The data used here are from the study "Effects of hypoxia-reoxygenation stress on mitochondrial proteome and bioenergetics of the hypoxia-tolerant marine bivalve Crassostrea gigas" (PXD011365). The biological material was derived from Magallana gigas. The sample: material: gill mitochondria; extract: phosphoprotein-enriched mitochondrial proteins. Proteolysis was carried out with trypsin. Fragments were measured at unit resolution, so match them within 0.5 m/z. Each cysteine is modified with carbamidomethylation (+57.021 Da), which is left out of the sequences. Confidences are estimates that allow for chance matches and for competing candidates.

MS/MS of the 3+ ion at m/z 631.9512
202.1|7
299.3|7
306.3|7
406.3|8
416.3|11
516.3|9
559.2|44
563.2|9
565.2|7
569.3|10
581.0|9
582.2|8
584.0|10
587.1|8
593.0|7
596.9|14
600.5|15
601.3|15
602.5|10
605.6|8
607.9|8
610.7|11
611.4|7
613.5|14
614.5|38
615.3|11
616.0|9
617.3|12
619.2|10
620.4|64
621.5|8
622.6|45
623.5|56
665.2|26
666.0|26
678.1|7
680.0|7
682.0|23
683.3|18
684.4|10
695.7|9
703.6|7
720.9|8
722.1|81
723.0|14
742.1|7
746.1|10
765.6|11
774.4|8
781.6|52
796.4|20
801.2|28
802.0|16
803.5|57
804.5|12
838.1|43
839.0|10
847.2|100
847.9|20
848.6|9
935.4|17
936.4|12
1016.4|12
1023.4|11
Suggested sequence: SNSYLETDIDTAHKNGE, fairly high
PTMs: none | Share of listed intensity explained: 34% | Bonds covered: 7 of 16 | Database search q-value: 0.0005 | Measured neutral mass: 1892.832 Da | Residues whose order the peaks leave open: S1-N2, E6-I9, D10-T11, H13-E17
Annotation:
847.2,y15^2
722.1,y13^2
620.4,b11^2
803.5,y14^2
838.1,y15-H2O^2
665.2,y12^2
1023.4,b9
584.0,y5
565.2,b5
202.1,b2